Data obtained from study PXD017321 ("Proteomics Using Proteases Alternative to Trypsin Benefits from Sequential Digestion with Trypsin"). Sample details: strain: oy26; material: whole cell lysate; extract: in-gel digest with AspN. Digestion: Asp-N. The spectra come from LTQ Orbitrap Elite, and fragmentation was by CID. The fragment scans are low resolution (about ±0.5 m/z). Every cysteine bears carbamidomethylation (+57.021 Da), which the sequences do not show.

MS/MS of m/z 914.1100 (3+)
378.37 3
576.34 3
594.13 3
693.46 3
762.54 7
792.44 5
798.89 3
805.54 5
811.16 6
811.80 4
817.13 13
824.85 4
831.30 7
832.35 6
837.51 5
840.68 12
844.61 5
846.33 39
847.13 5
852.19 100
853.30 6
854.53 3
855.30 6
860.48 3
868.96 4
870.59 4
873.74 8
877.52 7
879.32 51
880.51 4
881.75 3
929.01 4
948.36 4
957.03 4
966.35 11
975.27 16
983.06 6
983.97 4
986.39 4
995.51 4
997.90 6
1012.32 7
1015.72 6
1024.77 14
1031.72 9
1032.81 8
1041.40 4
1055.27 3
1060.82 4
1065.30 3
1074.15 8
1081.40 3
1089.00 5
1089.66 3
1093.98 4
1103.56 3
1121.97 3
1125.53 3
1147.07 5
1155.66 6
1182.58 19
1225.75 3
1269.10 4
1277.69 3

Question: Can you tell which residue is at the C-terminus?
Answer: Serine, i.e. S.

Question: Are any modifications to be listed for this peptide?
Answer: Yes, it has oxidation on M4.

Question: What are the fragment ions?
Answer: y10 at 1031.72, y18^2 at 975.27, y19^2 at 1024.77, y20^2 at 1074.15, y21^2 at 1155.66, y23^2 at 1277.69, y23^3 at 852.19, b5 at 594.13, b7 at 792.44, b9 at 948.36, b20^2 at 1125.53, b22^2 at 1225.75, b24^3 at 879.32, b15-H2O^2 or y23-H2O^3 at 846.33, y18-H2O^2 or y18-NH3^2 at 966.35

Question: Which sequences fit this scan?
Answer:
- DAPM[+15.9949]YVVGVNEEKFNPSEKVISNAS [98%]

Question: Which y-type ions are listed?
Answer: y10, y18, y19, y20, y21 and y23.